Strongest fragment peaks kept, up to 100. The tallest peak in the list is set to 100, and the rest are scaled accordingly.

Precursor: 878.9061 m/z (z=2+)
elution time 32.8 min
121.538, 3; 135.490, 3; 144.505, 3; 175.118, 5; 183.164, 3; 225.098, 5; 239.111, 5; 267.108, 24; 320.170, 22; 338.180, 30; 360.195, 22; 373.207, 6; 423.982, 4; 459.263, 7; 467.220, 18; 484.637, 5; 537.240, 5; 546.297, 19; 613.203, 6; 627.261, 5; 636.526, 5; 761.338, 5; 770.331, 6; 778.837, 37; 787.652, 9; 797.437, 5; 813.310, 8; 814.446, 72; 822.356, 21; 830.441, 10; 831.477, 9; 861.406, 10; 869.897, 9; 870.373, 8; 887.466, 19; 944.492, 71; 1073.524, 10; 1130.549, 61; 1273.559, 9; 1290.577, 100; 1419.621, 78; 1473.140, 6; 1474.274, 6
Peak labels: 175.12 (y1 +R) | 360.20 (y3 +GQ) | 459.26 (y4 +V) | 546.30 (y5 +S) | 830.44 (y8 +GNL) | 887.47 (y9 +G) | 944.49 (y10 +G) | 1073.52 (y11 +E) | 1130.55 (y12 +G) | 1290.58 (y13 +C[Carbamidomethyl]) | 1419.62 (y14 +E) | 778.84 (y15^2 +H) | 822.36 (y16^2 +S) | 338.18 (b3 +LSH) | 467.22 (b4 +E) | 627.26 (b5 +C[Carbamidomethyl]) | 813.31 (b7 +GE) | 1273.56 (y13-NH3) | 770.33 (y15-NH3^2) | 320.17 (b3-H2O) | 869.90 (prec-H2O^2) | 870.37 (prec-NH3^2) | 225.10 (SH internal) | 239.11 (HE-CO internal) | 267.11 (HE internal)
Candidate peptides:
- LSHEC[Carbamidomethyl]GEGGGNLSVGQR: firm
PTMs: carbamidomethylation on C5 | Monoisotopic mass: 1755.7958 Da | Error: +1.0 ppm | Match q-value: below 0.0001 | Measured neutral mass: 1755.798 Da

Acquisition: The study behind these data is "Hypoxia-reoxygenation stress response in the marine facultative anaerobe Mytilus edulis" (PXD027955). Sample origin: Mytilus edulis. Sample details: material: digestive gland mitochondria; extract: phosphoprotein enrichment; treatment: normoxic control. Digestion enzyme: trypsin. Run on Q Exactive.